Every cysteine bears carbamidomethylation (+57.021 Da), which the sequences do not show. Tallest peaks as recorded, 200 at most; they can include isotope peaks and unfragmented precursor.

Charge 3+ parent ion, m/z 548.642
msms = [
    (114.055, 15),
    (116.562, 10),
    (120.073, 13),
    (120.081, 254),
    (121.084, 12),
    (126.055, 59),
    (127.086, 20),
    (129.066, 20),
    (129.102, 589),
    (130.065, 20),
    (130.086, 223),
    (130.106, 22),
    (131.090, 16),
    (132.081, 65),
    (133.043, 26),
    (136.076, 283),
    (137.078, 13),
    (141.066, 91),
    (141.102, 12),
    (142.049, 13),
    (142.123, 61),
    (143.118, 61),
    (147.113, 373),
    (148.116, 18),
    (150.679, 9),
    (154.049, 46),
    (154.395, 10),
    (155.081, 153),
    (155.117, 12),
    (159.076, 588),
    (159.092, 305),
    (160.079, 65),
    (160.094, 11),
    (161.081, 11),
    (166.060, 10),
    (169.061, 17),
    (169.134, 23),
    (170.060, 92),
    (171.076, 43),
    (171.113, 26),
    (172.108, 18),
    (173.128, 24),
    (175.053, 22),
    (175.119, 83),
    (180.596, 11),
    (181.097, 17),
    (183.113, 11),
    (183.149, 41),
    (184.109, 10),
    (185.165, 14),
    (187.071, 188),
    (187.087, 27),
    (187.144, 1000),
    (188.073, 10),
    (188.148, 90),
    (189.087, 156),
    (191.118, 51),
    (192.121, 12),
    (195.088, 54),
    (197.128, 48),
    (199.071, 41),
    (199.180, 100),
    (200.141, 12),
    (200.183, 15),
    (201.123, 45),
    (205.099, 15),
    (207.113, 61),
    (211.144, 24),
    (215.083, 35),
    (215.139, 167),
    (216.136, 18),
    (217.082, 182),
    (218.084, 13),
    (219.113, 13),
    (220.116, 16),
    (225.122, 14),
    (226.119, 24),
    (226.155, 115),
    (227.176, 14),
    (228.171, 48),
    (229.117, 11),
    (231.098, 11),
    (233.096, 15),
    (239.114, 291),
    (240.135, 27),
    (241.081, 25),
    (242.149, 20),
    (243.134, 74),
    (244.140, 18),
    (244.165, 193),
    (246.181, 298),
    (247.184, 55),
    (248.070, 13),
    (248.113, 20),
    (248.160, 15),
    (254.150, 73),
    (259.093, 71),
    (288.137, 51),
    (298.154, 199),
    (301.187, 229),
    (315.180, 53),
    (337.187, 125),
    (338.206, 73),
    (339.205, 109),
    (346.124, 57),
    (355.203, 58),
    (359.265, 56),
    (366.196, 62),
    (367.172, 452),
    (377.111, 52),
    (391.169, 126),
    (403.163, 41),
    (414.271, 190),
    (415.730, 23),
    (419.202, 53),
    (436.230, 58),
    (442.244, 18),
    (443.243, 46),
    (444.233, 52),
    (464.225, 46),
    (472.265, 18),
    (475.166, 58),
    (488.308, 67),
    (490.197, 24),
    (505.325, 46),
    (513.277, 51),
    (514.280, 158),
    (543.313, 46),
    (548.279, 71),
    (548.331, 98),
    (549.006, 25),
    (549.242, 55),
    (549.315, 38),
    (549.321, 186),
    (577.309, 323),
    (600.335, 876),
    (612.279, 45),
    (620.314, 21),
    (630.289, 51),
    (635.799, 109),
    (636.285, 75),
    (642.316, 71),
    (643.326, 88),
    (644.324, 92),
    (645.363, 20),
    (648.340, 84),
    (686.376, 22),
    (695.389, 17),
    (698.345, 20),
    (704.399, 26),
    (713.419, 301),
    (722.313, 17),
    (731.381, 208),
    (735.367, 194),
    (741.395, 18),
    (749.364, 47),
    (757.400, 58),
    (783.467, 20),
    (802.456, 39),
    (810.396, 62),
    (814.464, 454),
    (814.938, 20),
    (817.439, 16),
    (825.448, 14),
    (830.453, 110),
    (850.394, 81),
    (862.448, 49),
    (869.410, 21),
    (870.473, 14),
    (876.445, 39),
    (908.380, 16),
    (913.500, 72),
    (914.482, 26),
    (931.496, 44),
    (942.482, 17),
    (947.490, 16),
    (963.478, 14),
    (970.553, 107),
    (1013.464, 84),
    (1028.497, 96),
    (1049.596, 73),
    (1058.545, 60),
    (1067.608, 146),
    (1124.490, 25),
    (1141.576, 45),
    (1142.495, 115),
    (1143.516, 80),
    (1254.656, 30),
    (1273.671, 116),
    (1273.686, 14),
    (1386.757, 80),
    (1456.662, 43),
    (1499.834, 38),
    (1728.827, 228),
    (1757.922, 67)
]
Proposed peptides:
1) THQPLPGVTIGEIGPK - 0.99
Modifications: none | Chemical formula: C74H122N20O22 | Cleavages seen: 14 of 15 | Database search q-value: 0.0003 | Protein match: Acyl-coenzyme A oxidase (NEMVEDRAFT_v1g170851, A7SI32) | Position in protein: 212-227 | Species: Nematostella vectensis
Identified fragments: 129.102 y1-H2O | 130.086 y1-NH3 | 130.106 y1-H2O M+1 | 131.090 y1-NH3 M+1 | 147.113 y1 | 148.116 y1 M+1 | 226.155 y2-H2O | 239.114 b2 | 244.165 y2 | 254.150 int PGV | 301.187 y3 | 339.205 int QPL | 366.196 b7^2 | 367.172 b3 | 414.271 y4 | 415.730 b8^2 | 436.230 a4 | 464.225 b4 | 514.280 b10-NH3^2 | 543.313 y5 | 549.315 a5 | 577.309 b5 | 600.335 y6 | 713.419 y7 | 731.381 b7 | 802.456 a8 | 814.464 y8 | 830.453 b8 | 931.496 b9 | 970.553 y10 | 1049.596 y11-H2O | 1067.608 y11

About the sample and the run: The sample comes from Nematostella vectensis. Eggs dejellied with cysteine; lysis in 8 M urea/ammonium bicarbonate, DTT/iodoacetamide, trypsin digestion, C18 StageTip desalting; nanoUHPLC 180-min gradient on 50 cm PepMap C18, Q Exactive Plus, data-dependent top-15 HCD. Peptides were produced with trypsin as the protease. The peak lists were processed by MaxQuant, which moves fragments of known charge to their 1+ m/z.